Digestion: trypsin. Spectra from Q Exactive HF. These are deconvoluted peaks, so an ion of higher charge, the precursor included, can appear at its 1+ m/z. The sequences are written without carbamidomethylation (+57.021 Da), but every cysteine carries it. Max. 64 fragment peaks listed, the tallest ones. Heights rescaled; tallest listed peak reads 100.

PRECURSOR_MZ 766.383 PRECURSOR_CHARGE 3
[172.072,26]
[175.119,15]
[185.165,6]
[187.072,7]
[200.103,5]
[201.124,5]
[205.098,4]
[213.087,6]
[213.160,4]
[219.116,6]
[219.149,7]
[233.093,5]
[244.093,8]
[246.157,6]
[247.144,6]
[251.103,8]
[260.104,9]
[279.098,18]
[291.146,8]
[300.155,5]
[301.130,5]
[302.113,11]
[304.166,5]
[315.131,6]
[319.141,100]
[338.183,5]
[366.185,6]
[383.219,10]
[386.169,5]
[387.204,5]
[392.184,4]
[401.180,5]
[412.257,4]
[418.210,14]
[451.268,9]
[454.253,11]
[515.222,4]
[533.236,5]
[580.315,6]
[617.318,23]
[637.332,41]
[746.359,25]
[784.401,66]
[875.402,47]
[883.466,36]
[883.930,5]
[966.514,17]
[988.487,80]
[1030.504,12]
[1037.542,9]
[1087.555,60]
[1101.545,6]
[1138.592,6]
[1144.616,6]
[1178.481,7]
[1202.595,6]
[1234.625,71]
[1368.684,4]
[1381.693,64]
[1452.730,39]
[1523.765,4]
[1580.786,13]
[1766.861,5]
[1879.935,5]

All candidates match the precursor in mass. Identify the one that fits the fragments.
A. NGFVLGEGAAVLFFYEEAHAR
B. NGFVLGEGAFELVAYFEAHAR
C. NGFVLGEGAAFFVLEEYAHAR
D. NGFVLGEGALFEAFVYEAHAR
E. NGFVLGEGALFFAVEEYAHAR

Option C: NGFVLGEGAAFFVLEEYAHAR.

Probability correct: 0.99
Peak labels: 319.141 b3, 988.487 y8, 1234.625 y10, 1381.693 y11, 1087.555 y9, 875.402 y7, 1452.730 y12, 172.072 b2, 746.359 y6, 617.318 y5, 175.119 y1, 418.210 b4, 1580.786 y14, 454.253 y4, 302.113 b3-NH3, 383.219 y3, 291.146 a3, 244.093 GEG internal, 219.149 FV-CO internal, 187.072 GE internal, 246.157 y2, 185.165 VL-CO internal, 219.116 y4-NH3 2+, 366.185 y3-NH3, 247.144 FV internal, 315.131 GEGA internal, 883.930 y16 2+, 200.103 GAA internal, 401.180 b4-NH3, 1879.935 y17, 304.166 GFV internal, 301.130 b3-H2O, 300.155 LGE internal, 1766.861 y16, 205.098 GF internal, 1523.765 y13, 213.160 VL internal